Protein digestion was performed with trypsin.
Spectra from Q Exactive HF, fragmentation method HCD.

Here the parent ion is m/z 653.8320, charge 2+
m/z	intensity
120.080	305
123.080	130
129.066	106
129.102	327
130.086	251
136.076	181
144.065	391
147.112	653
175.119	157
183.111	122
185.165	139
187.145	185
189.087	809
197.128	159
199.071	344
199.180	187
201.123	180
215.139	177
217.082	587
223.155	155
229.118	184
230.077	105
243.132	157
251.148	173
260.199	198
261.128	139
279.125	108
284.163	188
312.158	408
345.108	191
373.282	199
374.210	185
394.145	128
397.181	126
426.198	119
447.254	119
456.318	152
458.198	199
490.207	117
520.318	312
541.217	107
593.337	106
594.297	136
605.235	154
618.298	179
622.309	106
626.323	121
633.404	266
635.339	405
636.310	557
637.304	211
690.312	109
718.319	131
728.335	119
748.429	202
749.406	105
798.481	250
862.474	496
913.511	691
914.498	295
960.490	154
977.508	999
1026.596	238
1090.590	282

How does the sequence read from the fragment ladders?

In neutral form, the 2+ precursor at m/z 653.8320 has a mass of 1305.649 Da.

y series, read from the C-terminus, beginning at water plus a proton (19.018):
y1 147.112: +128.094 = K
y2 260.199: +113.087 = L/I
y3 373.282: +113.083 = L/I
y4 520.318: +147.036 = M(+15.99)
y5 633.404: +113.086 = L/I
y6 748.429: +115.025 = D
y7 862.474: +114.045 = N
y8 977.508: +115.034 = D
y9 1090.590: +113.082 = L/I
Last y ion to MH+: 216.07 = a gap, perhaps D + T, or E + S

Combined: <gap 216.07>LDNDLM(ox)LLK. These steps give only the mass of each gap. Leu and Ile weigh the same, so both are written L.

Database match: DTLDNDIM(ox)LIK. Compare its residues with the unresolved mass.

DT weighs 216.075, for the gap of 216.07.
Peptide mass: 1305.649 Da (calculated).

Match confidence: almost certain
Fragment ions: 129.10 = y1-H2O; 130.09 = y1-NH3; 147.11 = y1; 187.15 = int(TL-CO); 189.09 = a2; 197.13 = int(TL-H2O); 199.07 = b2-H2O; 201.12 = int(LD-CO); 215.14 = int(TL); 217.08 = b2; 229.12 = int(LD); 230.08 = int(DN); 260.20 = y2; 261.13 = int(IM(ox)); 312.16 = b3-H2O; 345.11 = int(DND); 373.28 = y3; 374.21 = int(IM(ox)L); 456.32 = y4-CH4SO; 520.32 = y4; 633.40 = y5; 748.43 = y6; 798.48 = y7-CH4SO; 862.47 = y7; 960.49 = y8-NH3; 977.51 = y8; 1090.59 = y9